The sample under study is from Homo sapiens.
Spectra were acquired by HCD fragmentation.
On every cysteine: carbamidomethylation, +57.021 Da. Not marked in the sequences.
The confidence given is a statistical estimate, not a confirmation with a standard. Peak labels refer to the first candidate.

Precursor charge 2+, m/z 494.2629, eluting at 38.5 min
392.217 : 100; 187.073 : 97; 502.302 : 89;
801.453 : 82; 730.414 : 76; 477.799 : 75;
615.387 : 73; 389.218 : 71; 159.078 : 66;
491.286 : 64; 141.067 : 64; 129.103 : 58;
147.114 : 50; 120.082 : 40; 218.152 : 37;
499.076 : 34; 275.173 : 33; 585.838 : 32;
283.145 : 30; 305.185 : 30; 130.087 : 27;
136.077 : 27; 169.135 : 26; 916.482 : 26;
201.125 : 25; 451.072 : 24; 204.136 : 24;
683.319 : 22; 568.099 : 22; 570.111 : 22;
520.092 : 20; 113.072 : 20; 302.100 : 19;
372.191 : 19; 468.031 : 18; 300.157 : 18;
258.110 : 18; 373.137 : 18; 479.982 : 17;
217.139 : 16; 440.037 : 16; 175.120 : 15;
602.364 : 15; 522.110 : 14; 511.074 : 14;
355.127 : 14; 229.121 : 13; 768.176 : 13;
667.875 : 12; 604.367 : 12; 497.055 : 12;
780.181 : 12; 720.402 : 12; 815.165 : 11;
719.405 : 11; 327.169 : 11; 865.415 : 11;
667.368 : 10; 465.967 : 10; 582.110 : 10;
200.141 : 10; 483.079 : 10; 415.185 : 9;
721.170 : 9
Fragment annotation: 129.103: y1-H2O+, 130.087: y1-NH3+, 147.114: y1+, 159.078: a2+, 187.073: b2+, 201.125: internal-DL-CO, 204.136: y2+, 229.121: internal-DL, 258.110: b3+, 275.173: y3+, 300.157: internal-ADL, 302.100: internal-DAD, 355.127: b4-H2O+, 372.191: y4-NH3+, 373.137: b4+, 389.218: y4+, 415.185: internal-DADL, 502.302: y5+, 615.387: y6+, 730.414: y7+, 801.453: y8+, 916.482: y9+
Shortlist: {"ADADLINAGK": 0.99}
Mods: none | Calculated mass: 986.5033 Da | Cleavages seen: 9 of 9 | Taxon: Homo sapiens